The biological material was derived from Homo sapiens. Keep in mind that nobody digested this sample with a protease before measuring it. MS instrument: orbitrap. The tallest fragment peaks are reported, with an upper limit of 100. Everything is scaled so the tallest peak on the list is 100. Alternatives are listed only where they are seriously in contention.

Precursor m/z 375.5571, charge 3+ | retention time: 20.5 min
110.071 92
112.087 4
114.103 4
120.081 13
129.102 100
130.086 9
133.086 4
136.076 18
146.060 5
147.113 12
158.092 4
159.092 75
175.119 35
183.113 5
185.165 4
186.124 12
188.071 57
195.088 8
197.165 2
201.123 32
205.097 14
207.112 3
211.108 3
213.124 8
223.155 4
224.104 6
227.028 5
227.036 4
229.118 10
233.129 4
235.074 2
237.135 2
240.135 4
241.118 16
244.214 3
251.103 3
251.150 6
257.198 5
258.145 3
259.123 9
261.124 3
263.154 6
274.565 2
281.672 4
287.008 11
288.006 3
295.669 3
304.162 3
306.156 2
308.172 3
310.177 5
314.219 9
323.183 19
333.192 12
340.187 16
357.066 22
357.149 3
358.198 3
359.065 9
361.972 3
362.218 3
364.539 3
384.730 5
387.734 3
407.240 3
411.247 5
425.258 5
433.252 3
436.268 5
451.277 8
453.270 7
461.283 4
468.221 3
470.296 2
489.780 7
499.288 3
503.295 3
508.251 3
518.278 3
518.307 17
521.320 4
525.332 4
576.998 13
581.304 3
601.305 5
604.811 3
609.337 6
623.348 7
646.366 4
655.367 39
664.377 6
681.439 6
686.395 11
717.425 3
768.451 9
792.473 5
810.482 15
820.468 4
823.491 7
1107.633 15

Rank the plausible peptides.
  KEVLHGKKW, 0.99

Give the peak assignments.
205.097 y1 +W, 333.192 y2 +K, 461.283 y3 +K, 518.307 y4 +G, 655.367 y5 +H, 768.451 y6 +L, 384.730 y6(2+), 258.145 b2 +KE, 470.296 b4 +VL, 664.377 b6 +HG, 792.473 b7 +K, 489.780 y8-H2O(2+), 240.135 b2-H2O, 241.118 b2-NH3, 340.187 b3-NH3, 453.270 b4-NH3, 295.669 b5-NH3(2+), 646.366 b6-H2O, 387.734 b7-H2O(2+), 308.172 internal LHG, 314.219 internal GKK, 323.183 internal HGK, 407.240 internal VLHG, 436.268 internal LHGK, 451.277 internal HGKK, 110.071 imm. H, 159.092 imm. W